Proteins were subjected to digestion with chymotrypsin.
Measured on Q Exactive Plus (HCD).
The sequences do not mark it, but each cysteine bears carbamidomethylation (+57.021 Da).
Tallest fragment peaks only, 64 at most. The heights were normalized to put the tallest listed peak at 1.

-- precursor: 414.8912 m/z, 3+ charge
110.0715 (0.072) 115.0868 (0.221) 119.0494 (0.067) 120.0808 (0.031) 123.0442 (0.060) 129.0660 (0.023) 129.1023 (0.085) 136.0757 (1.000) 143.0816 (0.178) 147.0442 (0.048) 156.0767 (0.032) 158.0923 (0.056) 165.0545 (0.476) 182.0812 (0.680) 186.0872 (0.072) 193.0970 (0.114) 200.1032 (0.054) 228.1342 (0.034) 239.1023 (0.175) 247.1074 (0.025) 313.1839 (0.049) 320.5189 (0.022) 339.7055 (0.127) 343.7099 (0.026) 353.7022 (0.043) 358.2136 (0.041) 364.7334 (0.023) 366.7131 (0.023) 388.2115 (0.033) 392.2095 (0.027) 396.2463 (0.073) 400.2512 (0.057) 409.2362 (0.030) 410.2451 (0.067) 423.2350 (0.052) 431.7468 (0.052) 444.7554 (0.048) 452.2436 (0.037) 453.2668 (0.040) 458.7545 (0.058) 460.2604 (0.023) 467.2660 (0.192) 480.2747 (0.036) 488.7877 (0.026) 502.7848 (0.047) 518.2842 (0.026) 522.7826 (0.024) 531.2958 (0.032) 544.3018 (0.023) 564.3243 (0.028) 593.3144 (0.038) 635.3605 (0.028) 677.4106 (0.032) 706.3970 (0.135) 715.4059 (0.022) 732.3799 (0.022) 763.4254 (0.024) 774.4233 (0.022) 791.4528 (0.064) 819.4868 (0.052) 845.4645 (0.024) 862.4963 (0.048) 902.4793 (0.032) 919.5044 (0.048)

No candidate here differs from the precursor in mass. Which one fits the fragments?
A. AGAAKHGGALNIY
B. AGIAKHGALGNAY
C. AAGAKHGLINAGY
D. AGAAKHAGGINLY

Answer: C
For the b and y ions, the match counts are 5 for A, 9 for B, 12 for C and 4 for D.

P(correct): 0.99
Peak identities:
136.0757 imm. Y
182.0812 y1
115.0868 a2
467.2660 b10 2+
143.0816 b2
239.1023 y2
706.3970 b8
186.0872 NA internal
110.0715 imm. H
410.2451 b9 2+
458.7545 b10-NH3 2+
158.0923 NA-CO internal
200.1032 b3
819.4868 b9
502.7848 b11 2+
353.7022 b8 2+
593.3144 b7
228.1342 IN internal
531.2958 b12 2+
518.2842 b6-H2O
522.7826 b12-NH3 2+
129.0660 AG internal